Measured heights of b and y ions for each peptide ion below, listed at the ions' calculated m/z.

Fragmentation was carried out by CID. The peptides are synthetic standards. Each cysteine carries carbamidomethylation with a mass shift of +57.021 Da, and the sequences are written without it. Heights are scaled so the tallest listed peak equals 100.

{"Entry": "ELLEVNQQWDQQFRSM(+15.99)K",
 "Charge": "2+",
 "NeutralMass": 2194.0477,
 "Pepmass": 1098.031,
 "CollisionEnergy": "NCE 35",
 "mz": [537.281, 684.350, 806.370, 812.408, 855.904, 920.426, 940.467, 954.489, 976.968, 1033.510, 1055.494, 1241.573, 1255.595, 1369.632, 1497.690, 1611.733, 1814.882],
 "height": [8, 17, 17, 17, 33, 25, 100, 8, 17, 17, 33, 42, 42, 25, 8, 25, 17],
 "label": ["y4", "y5", "y12²⁺", "y6", "y13²⁺", "y14²⁺", "y7", "b8", "y15²⁺", "y16²⁺", "y8", "y9", "b10", "y10", "y11", "y12", "b14"]}

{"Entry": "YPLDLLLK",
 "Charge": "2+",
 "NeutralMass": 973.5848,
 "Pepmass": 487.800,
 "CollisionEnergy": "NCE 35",
 "mz": [147.113, 243.686, 260.197, 261.123, 357.742, 373.281, 374.207, 406.268, 601.392, 602.318, 714.476, 715.403, 811.529, 828.487],
 "height": [1, 2, 15, 21, 15, 9, 11, 100, 22, 12, 51, 63, 27, 1],
 "label": ["y1", "y4²⁺", "y2", "b2", "y6²⁺", "y3", "b3", "y7²⁺", "y5", "b5", "y6", "b6", "y7", "b7"]}

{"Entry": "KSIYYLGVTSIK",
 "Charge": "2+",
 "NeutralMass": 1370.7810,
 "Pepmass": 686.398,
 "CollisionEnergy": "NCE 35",
 "mz": [216.134, 260.197, 329.218, 347.229, 440.761, 448.277, 462.763, 492.282, 513.287, 547.345, 604.366, 622.350, 655.345, 717.451, 768.429, 825.451, 880.514, 924.519, 1025.567, 1043.577, 1112.599, 1156.661, 1225.683, 1243.693],
 "height": [2, 2, 4, 5, 2, 14, 2, 8, 2, 7, 39, 2, 16, 32, 20, 6, 60, 13, 9, 68, 11, 40, 24, 100],
 "label": ["b2", "y2", "b3", "y3", "y8²⁺", "y4", "b8²⁺", "b4", "b9²⁺", "y5", "y6", "y11²⁺", "b5", "y7", "b6", "b7", "y8", "b8", "b9", "y9", "b10", "y10", "b11", "y11"]}

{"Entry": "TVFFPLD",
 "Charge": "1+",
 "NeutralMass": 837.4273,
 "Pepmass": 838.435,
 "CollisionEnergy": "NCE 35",
 "mz": [247.129, 344.182, 348.192, 491.250, 495.260, 592.313, 638.318, 705.397],
 "height": [1, 100, 13, 35, 23, 5, 35, 23],
 "label": ["y2", "y3", "b3", "y4", "b4", "b5", "y5", "b6"]}